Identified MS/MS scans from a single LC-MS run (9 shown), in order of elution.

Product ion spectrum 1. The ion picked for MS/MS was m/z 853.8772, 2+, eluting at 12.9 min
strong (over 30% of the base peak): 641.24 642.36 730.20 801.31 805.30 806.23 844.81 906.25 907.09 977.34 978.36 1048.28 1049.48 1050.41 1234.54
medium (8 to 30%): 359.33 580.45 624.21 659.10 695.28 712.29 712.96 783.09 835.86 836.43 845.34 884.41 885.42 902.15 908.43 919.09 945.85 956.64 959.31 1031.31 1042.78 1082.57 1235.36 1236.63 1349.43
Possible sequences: {"ADTNASVAATDTDDSPR": 0.90}
Modified residues: none | Theoretical neutral mass: 1705.7391 Da | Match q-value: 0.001
Fragment ions:
977.34 y9
1048.28 y10
978.36 y9 isotope
906.25 y8
730.20 b8
805.30 y7
1234.54 y12
641.24 b7-H2O
844.81 prec-H2O 2+
801.31 b9
659.10 b7
359.33 y3
1235.36 y12 isotope
902.15 b10
712.29 b8-H2O
959.31 y9-H2O
884.41 b10-H2O
1031.31 y10-NH3

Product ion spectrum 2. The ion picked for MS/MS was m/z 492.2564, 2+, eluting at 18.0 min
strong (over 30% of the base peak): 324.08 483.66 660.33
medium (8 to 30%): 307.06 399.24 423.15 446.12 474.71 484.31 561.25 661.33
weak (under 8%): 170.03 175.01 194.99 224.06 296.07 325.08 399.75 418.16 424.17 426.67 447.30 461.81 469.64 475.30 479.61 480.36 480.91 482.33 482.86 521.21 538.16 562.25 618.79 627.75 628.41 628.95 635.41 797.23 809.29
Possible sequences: {"WHVDGTIR": 0.99}
Modified residues: none | Theoretical neutral mass: 982.4985 Da | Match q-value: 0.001
Fragment ions:
483.66 prec-H2O 2+
660.33 y6
324.08 b2
399.24 y7 2+
561.25 y5
423.15 b3
446.12 y4
661.33 y6 isotope
307.06 b2-NH3
538.16 b4
562.25 y5 isotope
424.17 b3 isotope
797.23 y7
447.30 y4 isotope
809.29 b7

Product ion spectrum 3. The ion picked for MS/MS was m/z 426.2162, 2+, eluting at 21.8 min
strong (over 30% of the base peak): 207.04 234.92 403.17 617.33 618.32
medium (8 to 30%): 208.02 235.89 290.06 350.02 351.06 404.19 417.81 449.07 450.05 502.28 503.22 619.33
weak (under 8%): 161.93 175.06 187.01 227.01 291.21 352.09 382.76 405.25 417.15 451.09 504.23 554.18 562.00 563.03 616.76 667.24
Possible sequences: {"SFDVIDR": 0.99}
Modified residues: none | Theoretical neutral mass: 850.4185 Da | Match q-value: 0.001
Fragment ions:
617.33 y5
207.04 a2
234.92 b2
403.17 y3
350.02 b3
449.07 b4
502.28 y4
290.06 y2
562.00 b5
417.15 prec-H2O 2+

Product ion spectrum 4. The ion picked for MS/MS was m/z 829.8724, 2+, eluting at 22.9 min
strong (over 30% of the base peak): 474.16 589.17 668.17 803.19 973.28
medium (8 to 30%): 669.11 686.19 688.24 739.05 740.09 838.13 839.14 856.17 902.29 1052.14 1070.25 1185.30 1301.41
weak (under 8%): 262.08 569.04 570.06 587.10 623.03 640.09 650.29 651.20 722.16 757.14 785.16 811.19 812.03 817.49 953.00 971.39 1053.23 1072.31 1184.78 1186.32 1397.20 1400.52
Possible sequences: {"EEVDNVAVDVDPDDK": 0.99}
Modified residues: none | Theoretical neutral mass: 1657.7319 Da | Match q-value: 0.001
Fragment ions:
803.19 y7
973.28 y9
668.17 b6-H2O
589.17 y5
474.16 y4
739.05 b7-H2O
902.29 y8
1185.30 b11
1070.25 b10
839.14 b8-NH3
856.17 b8
1052.14 b10-H2O
686.19 b6
740.09 b7-H2O isotope
688.24 y6
838.13 b8-H2O
1301.41 y12
1072.31 y10
757.14 b7
971.39 b9
1400.52 y13
587.10 b5
785.16 y7-H2O
651.20 y12 2+
569.04 b5-H2O
1397.20 b13
262.08 y2

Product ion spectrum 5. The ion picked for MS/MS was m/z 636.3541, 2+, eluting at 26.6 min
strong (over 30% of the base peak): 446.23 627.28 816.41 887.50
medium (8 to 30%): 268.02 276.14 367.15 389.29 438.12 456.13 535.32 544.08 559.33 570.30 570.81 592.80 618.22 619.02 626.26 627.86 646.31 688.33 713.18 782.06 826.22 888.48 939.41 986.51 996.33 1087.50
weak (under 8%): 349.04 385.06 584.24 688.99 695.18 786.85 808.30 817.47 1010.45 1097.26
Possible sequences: {"SPTVAQEIGITR": 0.99}
Modified residues: none | Theoretical neutral mass: 1270.6881 Da | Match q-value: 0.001
Fragment ions:
887.50 y8
627.28 prec-H2O 2+
816.41 y7
446.23 y4
688.33 y6
559.33 y5
535.32 y10-H2O 2+
888.48 y8 isotope
713.18 b7
276.14 y2
986.51 y9
438.12 b5-H2O
367.15 b4-H2O
389.29 y3
456.13 b5
592.80 y11 2+
268.02 b3-H2O
1087.50 y10
385.06 b4
808.30 b8-H2O
695.18 b7-H2O
584.24 b6
817.47 y7 isotope

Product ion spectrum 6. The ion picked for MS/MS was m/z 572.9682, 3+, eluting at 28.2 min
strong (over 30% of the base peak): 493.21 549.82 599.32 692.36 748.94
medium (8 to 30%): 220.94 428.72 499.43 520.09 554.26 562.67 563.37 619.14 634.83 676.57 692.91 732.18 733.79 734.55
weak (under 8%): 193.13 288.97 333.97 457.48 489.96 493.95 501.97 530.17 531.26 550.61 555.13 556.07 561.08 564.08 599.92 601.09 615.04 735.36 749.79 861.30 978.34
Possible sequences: {"GYLDAVIEPTETRPR": 0.99}
Modified residues: none | Theoretical neutral mass: 1715.8842 Da | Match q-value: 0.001
Fragment ions:
549.82 y9 2+
692.36 y12 2+
748.94 y13 2+
599.32 y10 2+
493.21 y8 2+
634.83 y11 2+
619.14 b6
732.18 b7
428.72 y7 2+
554.26 y14 3+
220.94 b2
520.09 b5
333.97 b3
861.30 b8
530.17 b10 2+

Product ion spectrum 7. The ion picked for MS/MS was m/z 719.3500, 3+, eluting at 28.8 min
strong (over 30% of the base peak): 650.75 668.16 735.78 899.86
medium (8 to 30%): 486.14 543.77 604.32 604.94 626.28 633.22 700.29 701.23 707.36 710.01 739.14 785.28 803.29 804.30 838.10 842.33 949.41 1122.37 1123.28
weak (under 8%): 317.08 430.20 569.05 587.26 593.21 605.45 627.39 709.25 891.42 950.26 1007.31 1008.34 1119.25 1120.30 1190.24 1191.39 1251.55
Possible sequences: {"EEVDNVAVDVDPDDKDLIR": 0.99}
Modified residues: none | Theoretical neutral mass: 2155.0281 Da | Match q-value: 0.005
Fragment ions:
735.78 y13 2+
650.75 y11 2+
899.86 y16 2+
668.16 b6-H2O
700.29 y12 2+
785.28 y14 2+
949.41 y17 2+
543.77 y9 2+
626.28 y5-H2O
842.33 y15 2+
486.14 b9 2+ or y8 2+
587.26 b5

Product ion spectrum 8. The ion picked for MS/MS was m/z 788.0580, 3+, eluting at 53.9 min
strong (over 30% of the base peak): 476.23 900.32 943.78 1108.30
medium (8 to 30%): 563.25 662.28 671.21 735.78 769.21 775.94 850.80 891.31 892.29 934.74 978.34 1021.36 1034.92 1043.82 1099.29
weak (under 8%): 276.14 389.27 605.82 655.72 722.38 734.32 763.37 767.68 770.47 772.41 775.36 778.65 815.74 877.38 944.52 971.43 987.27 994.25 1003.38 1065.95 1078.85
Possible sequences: {"ERDELQAEVASLEETVSSLEK": 0.99}
Modified residues: none | Theoretical neutral mass: 2361.1547 Da | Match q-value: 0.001
Fragment ions:
943.78 b17 2+
1108.30 b20 2+ or y20-H2O 2+
476.23 y4
900.32 b16 2+
563.25 y5
662.28 y6
891.31 b16-H2O 2+
735.78 b13 2+
1043.82 b19 2+
1021.36 y9
850.80 b15 2+
671.21 b12 2+
978.34 b18-H2O 2+
1034.92 b19-H2O 2+
1003.38 y9-H2O
987.27 b18 2+
971.43 b8
763.37 y7
276.14 y2
605.82 b11-H2O 2+
389.27 y3

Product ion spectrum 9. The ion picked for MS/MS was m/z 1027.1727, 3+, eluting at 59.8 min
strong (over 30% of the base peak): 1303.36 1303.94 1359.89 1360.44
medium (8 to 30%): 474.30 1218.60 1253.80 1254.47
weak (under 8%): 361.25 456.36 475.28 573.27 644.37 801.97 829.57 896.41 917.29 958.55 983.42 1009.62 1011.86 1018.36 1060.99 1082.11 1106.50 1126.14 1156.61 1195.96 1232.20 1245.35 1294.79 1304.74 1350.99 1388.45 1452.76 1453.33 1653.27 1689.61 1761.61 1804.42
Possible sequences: {"AVGFNEALDPAFEEYAAQVVENAAVLGER": 0.90}
Modified residues: none | Theoretical neutral mass: 3078.4934 Da | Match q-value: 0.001
Fragment ions:
1303.36 b25 2+
1359.89 b26 2+
1253.80 b24 2+
474.30 y4
1218.60 b23 2+
1011.86 b19 2+
917.29 b9
573.27 y5
1453.33 b28 2+
361.25 y3
475.28 y4 isotope
958.55 y9
1126.14 b21 2+
456.36 y4-H2O
1156.61 y11
1082.11 y20 2+
1294.79 b25-H2O 2+
1195.96 y22 2+
829.57 y8
644.37 y6

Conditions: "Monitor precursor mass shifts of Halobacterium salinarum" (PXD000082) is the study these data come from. Species in the dataset: Halobacterium salinarum and Homo sapiens. The study monitors systematic precursor mass shifts in high-resolution LC-MS/MS proteomics data, using tryptic digests of Halobacterium salinarum NRC-1 lysates, including a gas vesicle-depleted lysate, and human lung adenocarcinoma cell line lysates. This run is a gas vesicle-depleted lysate of H. salinarum NRC-1. The sample: strain: NRC-1; material: gas vesicle-depleted cell lysate; medium: complex Halobacterium medium with trace metals (CM+). Proteolytic enzyme: trypsin. Spectra were acquired by CID fragmentation; the instrument was LTQ Orbitrap. Expect fragment mass errors of up to 0.5 m/z.